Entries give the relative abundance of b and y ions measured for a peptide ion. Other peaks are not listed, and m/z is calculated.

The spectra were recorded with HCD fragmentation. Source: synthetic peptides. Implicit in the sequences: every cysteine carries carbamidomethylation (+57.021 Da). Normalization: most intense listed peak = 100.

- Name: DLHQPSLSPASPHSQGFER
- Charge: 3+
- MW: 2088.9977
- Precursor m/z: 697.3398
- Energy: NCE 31
      m/z abundance     label
-----------------------------
  175.119      12.0      y(1)
  226.119       2.0   y(3)^2+
  229.118       2.0      b(2)
  304.162       2.0      y(2)
  366.177      78.0      b(3)
  430.704      22.0   y(7)^2+
  439.722       2.0   b(8)^2+
  451.230       2.0      y(3)
  479.230      37.0   y(8)^2+
  488.248       4.0   b(9)^2+
  494.236      58.0      b(4)
  508.251      10.0      y(4)
  522.747      10.0   y(9)^2+
  558.265       3.0  y(10)^2+
  606.791      47.0  y(11)^2+
  636.310      10.0      y(5)
  650.307      23.0  y(12)^2+
  678.321       2.0      b(6)
  684.339       2.0  b(13)^2+
  706.849       7.0  y(13)^2+
  723.342      35.0      y(6)
  750.365      11.0  y(14)^2+
  791.405       6.0      b(7)
  798.892     100.0  y(15)^2+
  860.401      20.0      y(7)
  862.921       3.0  y(16)^2+
  878.437      11.0      b(8)
  931.451       2.0  y(17)^2+
  957.454      55.0      y(8)
  958.450      19.0  b(18)^2+
 1044.486      17.0      y(9)
 1046.526       4.0     b(10)
 1115.523      11.0     y(10)
 1133.559       5.0     b(11)
 1212.576      49.0     y(11)
 1299.608      14.0     y(12)
 1412.692       3.0     y(13)
 1499.724       2.0     y(14)

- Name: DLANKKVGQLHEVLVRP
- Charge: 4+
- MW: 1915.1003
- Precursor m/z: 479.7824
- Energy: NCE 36
      m/z abundance     label
-----------------------------
  116.071      20.0      y(1)
  229.118      43.0      b(2)
  242.666       4.0   y(4)^2+
  272.172      18.0      y(2)
  300.155       4.0      b(3)
  371.240      45.0      y(3)
  425.251      57.0   y(7)^2+
  445.246       6.0  b(12)^3+
  458.945       4.0  y(12)^3+
  481.793      11.0   y(8)^2+
  484.324      78.0      y(4)
  501.644      13.0  y(13)^3+
  534.314      10.0  b(10)^2+
  539.658      19.0  y(14)^3+
  545.822       7.0   y(9)^2+
  563.337      56.0  y(15)^3+
  574.333      53.0  y(10)^2+
  583.393      82.0      y(5)
  602.844      19.0  b(11)^2+
  623.867      55.0  y(11)^2+
  667.365       8.0  b(12)^2+
  670.388       5.0      b(6)
  687.914      72.0  y(12)^2+
  712.435     100.0      y(6)
  751.962      21.0  y(13)^2+
  849.494      45.0      y(7)
  962.578      14.0      y(8)
 1147.658       9.0     y(10)
 1246.727       4.0     y(11)

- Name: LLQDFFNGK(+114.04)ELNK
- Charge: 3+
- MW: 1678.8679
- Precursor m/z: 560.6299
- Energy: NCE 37
      m/z abundance     label
-----------------------------
  147.113      48.0      y(1)
  227.175      51.0      b(2)
  261.156     100.0      y(2)
  355.234       8.0      b(3)
  373.214       4.0   y(5)^2+
  374.240      47.0      y(3)
  470.261      12.0      b(4)
  503.282      63.0      y(4)
  745.420      33.0      y(5)
  802.442      92.0      y(6)
  916.485      89.0      y(7)
 1063.553      47.0      y(8)
 1210.621      17.0      y(9)
 1325.648      21.0     y(10)

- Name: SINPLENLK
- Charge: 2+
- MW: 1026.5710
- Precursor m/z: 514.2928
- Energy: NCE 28
      m/z abundance     label
-----------------------------
  147.113      29.0      y(1)
  201.123      53.0      b(2)
  260.197      10.0      y(2)
  315.166      13.0      b(3)
  357.213      27.0   y(6)^2+
  374.240      10.0      y(3)
  414.235      33.0   y(7)^2+
  503.282       8.0      y(4)
  616.366       9.0      y(5)
  713.419      97.0      y(6)
  768.389      12.0      b(7)
  827.462     100.0      y(7)

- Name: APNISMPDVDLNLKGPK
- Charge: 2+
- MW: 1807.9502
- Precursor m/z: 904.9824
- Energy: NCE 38
      m/z abundance     label
-----------------------------
  147.113       7.7      y(1)
  169.097      33.8      b(2)
  244.166      16.9      y(2)
  283.140      86.1      b(3)
  301.187      60.0      y(3)
  396.224      27.7      b(4)
  429.282      55.4      y(4)
  483.256      15.4      b(5)
  542.366      30.8      y(5)
  598.338       6.2  y(11)^2+
  614.297       7.7      b(6)
  656.409      26.1      y(6)
  769.493      36.9      y(7)
  884.520      18.5      y(8)
  983.588      26.1      y(9)
 1098.615      10.8     y(10)
 1195.668     100.0     y(11)
 1326.709      15.4     y(12)
 1413.741      24.6     y(13)